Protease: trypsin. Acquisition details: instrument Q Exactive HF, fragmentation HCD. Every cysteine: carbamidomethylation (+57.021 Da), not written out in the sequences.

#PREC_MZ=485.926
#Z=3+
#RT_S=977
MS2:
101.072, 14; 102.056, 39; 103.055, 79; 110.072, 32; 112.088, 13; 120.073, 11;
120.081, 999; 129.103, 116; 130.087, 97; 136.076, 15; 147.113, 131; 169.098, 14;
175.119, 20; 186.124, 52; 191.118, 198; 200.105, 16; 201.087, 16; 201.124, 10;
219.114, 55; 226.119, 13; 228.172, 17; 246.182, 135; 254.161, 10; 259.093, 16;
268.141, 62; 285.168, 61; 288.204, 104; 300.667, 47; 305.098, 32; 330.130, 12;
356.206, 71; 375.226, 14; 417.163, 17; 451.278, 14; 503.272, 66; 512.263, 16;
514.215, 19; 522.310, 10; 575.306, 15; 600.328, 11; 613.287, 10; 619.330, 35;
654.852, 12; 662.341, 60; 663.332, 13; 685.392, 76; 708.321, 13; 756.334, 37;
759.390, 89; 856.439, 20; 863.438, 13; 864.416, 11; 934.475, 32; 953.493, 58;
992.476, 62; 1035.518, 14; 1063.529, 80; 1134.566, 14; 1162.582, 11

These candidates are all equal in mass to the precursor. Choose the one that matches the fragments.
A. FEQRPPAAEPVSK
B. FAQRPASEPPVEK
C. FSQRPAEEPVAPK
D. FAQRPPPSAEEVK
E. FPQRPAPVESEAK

D, i.e. FAQRPPPSAEEVK. Count the b and y ions that match: 2 for A, 11 for B, 2 for C, 14 for D and 4 for E.

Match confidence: 0.99
Peaks accounted for: y1 (147.113), y2 (246.182), y3 (375.226), y5 (575.306), y6 (662.341), y7 (759.390), y8 (856.439), y9 (953.493), y11(2+) (619.330), y12(2+) (654.852), b2 (219.114), b4 (503.272), b5 (600.328), b5(2+) (300.667), y1-18 (129.103), y1-17 (130.087), y2-18 (228.172), b10-18 (1063.529), a2 (191.118), int. AQ (200.105), int. AE (201.087), int. RP (254.161), int. EE (259.093), int. QR (285.168), int. AEE (330.130), int. AQR (356.206), int. SAEE (417.163), int. PSAEE (514.215), int. PSAEEV (613.287), imm. Q (101.072), imm. E (102.056), imm. R-17 (112.088), imm. F (120.081)